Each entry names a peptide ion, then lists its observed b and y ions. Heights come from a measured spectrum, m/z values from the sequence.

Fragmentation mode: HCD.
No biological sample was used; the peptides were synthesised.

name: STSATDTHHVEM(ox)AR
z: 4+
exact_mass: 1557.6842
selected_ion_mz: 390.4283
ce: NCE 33
peak_list:
- [175.119, 39, "y(1)"]
- [189.087, 72, "b(2)"]
- [246.156, 28, "y(2)"]
- [332.828, 11, "y(8) 3+"]
- [347.156, 4, "b(4)"]
- [379.684, 57, "y(6) 2+"]
- [393.191, 28, "y(3)"]
- [404.852, 4, "y(10) 3+"]
- [448.214, 67, "y(7) 2+"]
- [498.738, 59, "y(8) 2+"]
- [522.234, 59, "y(4)"]
- [556.251, 48, "y(9) 2+"]
- [606.775, 96, "y(10) 2+"]
- [621.302, 76, "y(5)"]
- [642.294, 30, "y(11) 2+"]
- [685.810, 11, "y(12) 2+"]
- [758.361, 100, "y(6)"]
- [895.420, 7, "y(7)"]

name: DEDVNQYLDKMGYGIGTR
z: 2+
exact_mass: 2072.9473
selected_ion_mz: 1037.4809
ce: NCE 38
peak_list:
- [175.119, 11, "y(1)"]
- [245.077, 41, "b(2)"]
- [276.167, 3, "y(2)"]
- [333.188, 15, "y(3)"]
- [360.104, 100, "b(3)"]
- [446.272, 7, "y(4)"]
- [459.172, 14, "b(4)"]
- [503.294, 19, "y(5)"]
- [573.215, 7, "b(5)"]
- [666.357, 9, "y(6)"]
- [687.348, 1, "y(12) 2+"]
- [701.274, 9, "b(6)"]
- [723.378, 49, "y(7)"]
- [808.398, 6, "y(14) 2+"]
- [854.419, 43, "y(8)"]
- [857.933, 3, "y(15) 2+"]
- [982.514, 70, "y(9)"]
- [1097.541, 42, "y(10)"]
- [1210.625, 40, "y(11)"]
- [1373.688, 29, "y(12)"]
- [1501.747, 6, "y(13)"]
- [1615.790, 7, "y(14)"]

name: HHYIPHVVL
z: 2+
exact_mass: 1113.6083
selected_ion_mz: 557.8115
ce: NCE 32
peak_list:
- [231.170, 5, "y(2)"]
- [275.125, 23, "b(2)"]
- [276.140, 2, "b(4) 2+"]
- [324.666, 19, "b(5) 2+"]
- [393.196, 100, "b(6) 2+"]
- [438.188, 7, "b(3)"]
- [442.730, 18, "b(7) 2+"]
- [489.282, 4, "y(8) 2+"]
- [492.264, 6, "b(8) 2+"]
- [551.273, 30, "b(4)"]
- [564.350, 13, "y(5)"]
- [648.325, 24, "b(5)"]
- [785.384, 15, "b(6)"]
- [840.498, 4, "y(7)"]
- [977.557, 3, "y(8)"]

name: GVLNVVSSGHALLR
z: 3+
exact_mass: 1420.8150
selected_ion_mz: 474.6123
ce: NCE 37
peak_list:
- [157.097, 19, "b(2)"]
- [175.119, 19, "y(1)"]
- [270.181, 4, "b(3)"]
- [288.203, 7, "y(2)"]
- [305.195, 18, "y(5) 2+"]
- [333.706, 10, "y(6) 2+"]
- [377.222, 14, "y(7) 2+"]
- [384.224, 1, "b(4)"]
- [401.287, 12, "y(3)"]
- [420.738, 37, "y(8) 2+"]
- [470.272, 15, "y(9) 2+"]
- [472.324, 31, "y(4)"]
- [519.806, 3, "y(10) 2+"]
- [609.383, 12, "y(5)"]
- [666.405, 22, "y(6)"]
- [753.437, 33, "y(7)"]
- [840.469, 100, "y(8)"]
- [939.537, 51, "y(9)"]
- [1038.605, 7, "y(10)"]

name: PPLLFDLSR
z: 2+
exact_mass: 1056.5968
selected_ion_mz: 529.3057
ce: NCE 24
peak_list:
- [175.119, 4, "y(1)"]
- [195.113, 5, "b(2)"]
- [308.197, 7, "b(3)"]
- [375.235, 24, "y(3)"]
- [421.281, 10, "b(4)"]
- [480.779, 100, "y(8) 2+"]
- [490.262, 5, "y(4)"]
- [568.349, 2, "b(5)"]
- [637.330, 22, "y(5)"]
- [683.376, 20, "b(6)"]
- [750.414, 23, "y(6)"]
- [863.499, 21, "y(7)"]
- [883.492, 4, "b(8)"]
- [960.551, 42, "y(8)"]

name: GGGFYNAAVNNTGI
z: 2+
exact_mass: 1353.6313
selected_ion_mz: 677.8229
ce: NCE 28
peak_list:
- [132.102, 58, "y(1)"]
- [172.072, 13, "b(3)"]
- [189.123, 100, "y(2)"]
- [290.171, 51, "y(3)"]
- [319.140, 51, "b(4)"]
- [404.214, 30, "y(4)"]
- [482.203, 34, "b(5)"]
- [518.257, 76, "y(5)"]
- [617.325, 43, "y(6)"]
- [667.283, 42, "b(7)"]
- [688.362, 27, "y(7)"]
- [738.321, 37, "b(8)"]
- [837.389, 43, "b(9)"]
- [873.442, 13, "y(9)"]
- [1036.506, 14, "y(10)"]
- [1065.475, 20, "b(11)"]
- [1166.522, 19, "b(12)"]
- [1223.544, 15, "b(13)"]

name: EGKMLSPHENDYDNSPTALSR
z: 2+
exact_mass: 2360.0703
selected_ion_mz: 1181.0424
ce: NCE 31
peak_list:
- [175.119, 14, "y(1)"]
- [262.151, 15, "y(2)"]
- [315.166, 11, "b(3)"]
- [375.235, 7, "y(3)"]
- [446.207, 29, "b(4)"]
- [446.272, 5, "y(4)"]
- [547.320, 3, "y(5)"]
- [559.291, 31, "b(5)"]
- [644.373, 33, "y(6)"]
- [646.323, 34, "b(6)"]
- [731.405, 20, "y(7)"]
- [809.858, 32, "y(14) 2+"]
- [845.448, 72, "y(8)"]
- [858.385, 51, "y(15) 2+"]
- [880.435, 11, "b(8)"]
- [901.901, 14, "y(16) 2+"]
- [958.443, 10, "y(17) 2+"]
- [960.474, 18, "y(9)"]
- [1009.477, 11, "b(9)"]
- [1023.963, 19, "y(18) 2+"]
- [1088.010, 10, "y(19) 2+"]
- [1116.521, 10, "y(20) 2+"]
- [1123.538, 52, "y(10)"]
- [1238.565, 25, "y(11)"]
- [1352.608, 36, "y(12)"]
- [1481.650, 34, "y(13)"]
- [1516.637, 14, "b(13)"]
- [1618.709, 13, "y(14)"]
- [1715.762, 100, "y(15)"]
- [1802.794, 32, "y(16)"]
- [1915.878, 7, "y(17)"]

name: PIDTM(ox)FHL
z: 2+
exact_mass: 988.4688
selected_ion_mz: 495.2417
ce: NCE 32
peak_list:
- [132.102, 12, "y(1)"]
- [211.144, 28, "b(2)"]
- [269.161, 85, "y(2)"]
- [326.171, 22, "b(3)"]
- [416.229, 21, "y(3)"]
- [429.694, 12, "b(7) 2+"]
- [563.265, 5, "y(4)"]
- [574.254, 4, "b(5)"]
- [664.312, 28, "y(5)"]
- [721.323, 4, "b(6)"]
- [779.339, 100, "y(6)"]
- [892.423, 49, "y(7)"]

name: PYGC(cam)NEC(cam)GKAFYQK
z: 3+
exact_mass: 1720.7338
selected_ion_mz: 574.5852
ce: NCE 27
peak_list:
- [147.113, 15, "y(1)"]
- [261.123, 16, "b(2)"]
- [275.171, 5, "y(2)"]
- [318.145, 4, "b(3)"]
- [421.232, 2, "y(7) 2+"]
- [438.235, 8, "y(3)"]
- [478.175, 4, "b(4)"]
- [501.247, 6, "y(8) 2+"]
- [565.769, 8, "y(9) 2+"]
- [585.303, 7, "y(4)"]
- [592.218, 3, "b(5)"]
- [622.790, 6, "y(10) 2+"]
- [642.760, 6, "b(11) 2+"]
- [656.340, 14, "y(5)"]
- [702.805, 9, "y(11) 2+"]
- [721.261, 6, "b(6)"]
- [724.292, 3, "b(12) 2+"]
- [731.316, 100, "y(12) 2+"]
- [784.435, 2, "y(6)"]
- [788.321, 4, "b(13) 2+"]
- [812.848, 70, "y(13) 2+"]
- [841.457, 8, "y(7)"]
- [881.292, 2, "b(7)"]
- [938.313, 2, "b(8)"]
- [1001.487, 7, "y(8)"]
- [1066.408, 2, "b(9)"]
- [1130.530, 1, "y(9)"]
- [1244.573, 2, "y(10)"]

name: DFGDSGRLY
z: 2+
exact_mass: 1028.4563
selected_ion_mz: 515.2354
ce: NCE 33
peak_list:
- [182.081, 5, "y(1)"]
- [263.103, 20, "b(2)"]
- [295.165, 2, "y(2)"]
- [320.124, 6, "b(3)"]
- [435.151, 1, "b(4)"]
- [451.266, 1, "y(3)"]
- [508.288, 12, "y(4)"]
- [595.320, 61, "y(5)"]
- [710.347, 19, "y(6)"]
- [735.306, 2, "b(7)"]
- [767.368, 100, "y(7)"]

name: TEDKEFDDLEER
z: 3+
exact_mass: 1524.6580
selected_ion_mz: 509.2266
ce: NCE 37
peak_list:
- [175.119, 66, "y(1)"]
- [231.098, 28, "b(2)"]
- [273.648, 2, "y(4) 2+"]
- [304.162, 75, "y(2)"]
- [346.124, 6, "b(3)"]
- [433.204, 100, "y(3)"]
- [474.219, 4, "b(4)"]
- [490.696, 1, "b(8) 2+"]
- [546.288, 73, "y(4)"]
- [590.778, 8, "y(9) 2+"]
- [603.262, 17, "b(5)"]
- [648.291, 3, "y(10) 2+"]
- [661.315, 68, "y(5)"]
- [712.812, 2, "y(11) 2+"]
- [776.342, 40, "y(6)"]
- [865.357, 3, "b(7)"]
- [923.411, 59, "y(7)"]
- [980.384, 6, "b(8)"]
- [1052.453, 42, "y(8)"]

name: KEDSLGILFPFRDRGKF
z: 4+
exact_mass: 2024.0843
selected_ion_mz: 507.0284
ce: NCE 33
peak_list:
- [166.086, 4, "y(1)"]
- [258.145, 4, "b(2)"]
- [315.658, 1, "b(6) 2+"]
- [341.523, 3, "y(8) 3+"]
- [351.203, 1, "y(3)"]
- [373.172, 6, "b(3)"]
- [390.545, 3, "y(9) 3+"]
- [428.240, 5, "y(10) 3+"]
- [460.204, 22, "b(4)"]
- [463.254, 1, "y(7) 2+"]
- [507.304, 6, "y(4)"]
- [511.780, 59, "y(8) 2+"]
- [573.288, 4, "b(5)"]
- [585.314, 61, "y(9) 2+"]
- [630.309, 29, "b(6)"]
- [641.856, 100, "y(10) 2+"]
- [698.398, 11, "y(11) 2+"]
- [726.909, 35, "y(12) 2+"]
- [743.393, 11, "b(7)"]
- [856.477, 2, "b(8)"]